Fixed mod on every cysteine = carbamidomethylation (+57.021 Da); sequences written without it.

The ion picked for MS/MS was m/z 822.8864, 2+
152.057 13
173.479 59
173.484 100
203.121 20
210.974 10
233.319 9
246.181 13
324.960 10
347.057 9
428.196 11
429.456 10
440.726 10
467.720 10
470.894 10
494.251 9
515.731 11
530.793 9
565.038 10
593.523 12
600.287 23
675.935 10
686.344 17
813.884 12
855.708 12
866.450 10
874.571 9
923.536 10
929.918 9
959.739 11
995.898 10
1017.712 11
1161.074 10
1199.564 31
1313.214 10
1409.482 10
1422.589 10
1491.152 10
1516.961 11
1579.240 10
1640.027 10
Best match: VMTNPSNTNGPNGDVK - low, 60%
Peak annotations:
y2 246.181
y7 686.344
y12 1199.564
y12++ 600.287
b4-H2O 428.196
a2 203.121
precursor-H2O++ 813.884

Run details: The sample was taken from Chlamydomonas reinhardtii. Sample details: material: soluble secretome of mating gametes; extract: SDS-PAGE gel slice, tryptic digest. The digestion used trypsin. Instrument: Orbitrap Fusion; fragmentation: HCD.